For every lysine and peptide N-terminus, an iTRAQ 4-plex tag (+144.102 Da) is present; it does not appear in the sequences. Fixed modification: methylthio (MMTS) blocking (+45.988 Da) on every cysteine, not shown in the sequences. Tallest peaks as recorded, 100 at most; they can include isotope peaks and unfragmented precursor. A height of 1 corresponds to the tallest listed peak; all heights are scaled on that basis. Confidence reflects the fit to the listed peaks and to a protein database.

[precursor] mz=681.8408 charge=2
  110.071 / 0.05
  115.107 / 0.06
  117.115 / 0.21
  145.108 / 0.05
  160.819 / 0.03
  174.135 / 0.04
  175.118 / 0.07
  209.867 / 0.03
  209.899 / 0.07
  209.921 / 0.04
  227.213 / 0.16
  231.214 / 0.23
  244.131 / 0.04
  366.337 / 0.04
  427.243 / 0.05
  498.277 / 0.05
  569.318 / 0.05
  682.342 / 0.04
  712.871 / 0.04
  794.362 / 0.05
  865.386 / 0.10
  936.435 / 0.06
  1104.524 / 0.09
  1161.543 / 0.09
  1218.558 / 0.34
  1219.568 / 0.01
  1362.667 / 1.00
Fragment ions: y1 +R at 175.118 | y7 at 794.362 | y9 +AA at 936.435 | y11 +PA at 1104.524 | y12 +G at 1161.543 | b4 at 427.243 | b5 +A at 498.277 | b6 +A at 569.318 | a1 at 174.135 | precursor at 1362.667 | cleaved tag at 145.108 | tag reporter at 115.107 | tag reporter at 117.115
Sequence: GGPAAAMQSAAMR [almost certain, 99%]
Modifications: only the fixed ones | Formula: C52[13C]3H95N18[15N]O17S2 | Calculated monoisotopic mass: 1361.6666 Da | Precursor mass error: +0.3 ppm | Intensity explained: 61% | Bonds covered: 6 of 12 | Observed mass: 1361.667 Da | Order not fixed by the main ion series: P3-A4, M7-M12

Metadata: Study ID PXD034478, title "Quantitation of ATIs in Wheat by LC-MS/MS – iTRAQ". Species listed for the study: Triticum aestivum and Triticum turgidum subsp. durum. Amylase/trypsin inhibitors (ATIs) were silenced in common wheat (Bobwhite, by RNAi) and durum wheat (Svevo, by CRISPR-Cas9 editing), and controls and silenced lines were compared by several LC-MS/MS quantitation approaches. In this iTRAQ dataset each durum or common wheat repetition combined the control cultivar (two channels) and one silenced line (two channels) in a 4-plex, fractionated into 12 high-pH fractions. Conditions of this sample: material: wholemeal flour (grain); extract: total extractable protein (50% 1-propanol, Tris-HCl, DTT), tryptic peptides; itraq mix: control cultivar (114, 116) and ATI-silenced line (115, 117). The sample was digested using trypsin. The instrument was Q Exactive HF.